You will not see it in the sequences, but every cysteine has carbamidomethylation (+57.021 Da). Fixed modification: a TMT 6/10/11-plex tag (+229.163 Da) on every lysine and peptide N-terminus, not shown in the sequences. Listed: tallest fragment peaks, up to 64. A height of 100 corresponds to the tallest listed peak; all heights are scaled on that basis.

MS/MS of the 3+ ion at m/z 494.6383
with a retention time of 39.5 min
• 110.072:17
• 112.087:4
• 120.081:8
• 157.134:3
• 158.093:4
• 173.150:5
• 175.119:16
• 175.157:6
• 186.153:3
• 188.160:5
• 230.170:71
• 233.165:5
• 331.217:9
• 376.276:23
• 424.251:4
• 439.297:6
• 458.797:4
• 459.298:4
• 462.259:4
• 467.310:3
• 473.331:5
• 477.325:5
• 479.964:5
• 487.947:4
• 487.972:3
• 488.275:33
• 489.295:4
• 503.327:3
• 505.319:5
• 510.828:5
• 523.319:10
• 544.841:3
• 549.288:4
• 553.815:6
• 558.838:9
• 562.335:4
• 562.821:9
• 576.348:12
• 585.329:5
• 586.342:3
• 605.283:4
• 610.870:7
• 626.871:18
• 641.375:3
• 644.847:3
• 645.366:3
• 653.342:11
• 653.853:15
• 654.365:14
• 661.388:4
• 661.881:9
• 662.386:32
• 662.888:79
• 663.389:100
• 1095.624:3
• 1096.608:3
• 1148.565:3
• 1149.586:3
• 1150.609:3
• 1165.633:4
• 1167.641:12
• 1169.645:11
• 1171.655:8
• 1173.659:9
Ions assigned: {"cleaved tag": 230.170, "y1": 376.276, "y6(2+)": 576.348, "b1": 331.217, "b6(2+)": 553.815, "y2": 505.319, "y5(2+)": 510.828, "y4-NH3(2+) M+1": 459.298, "y4-NH3(2+)": 458.797, "b5(2+)": 489.295, "b3": 549.288, "b2": 462.259, "y4(2+)": 467.310}
Possible identities:
  TMSAKEK, probability 90%
Chemical formula: C56[13C]12H119N12[15N]3O18S; Mass error: +2.6 ppm; Matched intensity: 22%; Observed mass: 1480.893 Da; Residues whose order the peaks leave open: A4-K5

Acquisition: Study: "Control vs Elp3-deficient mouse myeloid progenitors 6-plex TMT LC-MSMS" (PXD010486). This one is from Mus musculus. Recorded for this sample: material: bone marrow myeloid progenitor cells (Lineage- Sca1- Kit+); genotypes mixed: control (Elp3 floxed) and Elp3-deficient (Elp3 floxed vav-iCre), 3 each. Protease used: trypsin. Spectrometer: Q Exactive.